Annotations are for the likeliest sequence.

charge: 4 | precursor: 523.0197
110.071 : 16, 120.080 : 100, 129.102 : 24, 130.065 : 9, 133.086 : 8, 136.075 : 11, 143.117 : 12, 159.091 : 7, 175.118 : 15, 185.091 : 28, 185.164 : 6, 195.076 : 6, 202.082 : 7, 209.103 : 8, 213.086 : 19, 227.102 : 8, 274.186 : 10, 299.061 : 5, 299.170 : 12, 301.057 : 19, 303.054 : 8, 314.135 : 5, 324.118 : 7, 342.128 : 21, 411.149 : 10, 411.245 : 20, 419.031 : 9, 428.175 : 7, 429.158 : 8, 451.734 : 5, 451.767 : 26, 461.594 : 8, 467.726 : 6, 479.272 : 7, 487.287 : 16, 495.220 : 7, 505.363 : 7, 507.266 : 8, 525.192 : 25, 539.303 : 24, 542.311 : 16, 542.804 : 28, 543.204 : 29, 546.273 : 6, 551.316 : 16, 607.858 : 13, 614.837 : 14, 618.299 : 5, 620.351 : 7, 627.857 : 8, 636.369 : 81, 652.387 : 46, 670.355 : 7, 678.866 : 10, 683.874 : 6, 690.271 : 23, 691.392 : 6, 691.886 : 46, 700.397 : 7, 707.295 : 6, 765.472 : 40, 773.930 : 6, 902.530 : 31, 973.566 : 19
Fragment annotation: y1 (175.12) | y2 (274.19) | y3 (411.25) | y4 (539.30) | y5 (652.39) | y6 (765.47) | y7 (902.53) | y7 2+ (451.77) | y8 (973.57) | y8 2+ (487.29) | y9 2+ (551.32) | y10 2+ (607.86) | y11 2+ (636.37) | y12 2+ (700.40) | y13 2+ (773.93) | b2 (213.09) | b3 (342.13) | b4 (429.16) | b5 (543.20) | b6 (690.27) | y9-NH3 2+ (542.80) | y11-NH3 2+ (627.86) | y12-NH3 2+ (691.89) | b2-H2O (195.08) | b3-H2O (324.12) | b4-H2O (411.15) | b5-H2O (525.19) | a2 (185.09) | a3 (314.14) | int. SN (202.08) | int. AH (209.10) | int. PE (227.10) | int. QGL (299.17) | int. PESN (428.18) | Imm-H (110.07) | Imm-F (120.08)
Top hit: DPESNFQGLQAHLLQHVR [0.95]
Molecular formula: C91H141N29O28; Share of listed intensity explained: 76%; Bonds covered: 16 of 17; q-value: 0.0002; Protein match: GDH/6PGL endoplasmic bifunctional protein (H6PD, O95479); Order not shown by the fragments: D1-P2

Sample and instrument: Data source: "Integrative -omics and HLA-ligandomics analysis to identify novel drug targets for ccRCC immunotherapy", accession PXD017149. The sample is from Homo sapiens. Sample conditions: material: tumor tissue; clinical group: clear cell renal cell carcinoma; extract: HLA class II peptides (Tü39 and L243 immunoprecipitation). Digestion: none; peptides measured without protease treatment. Acquisition details: instrument LTQ Orbitrap, fragmentation HCD.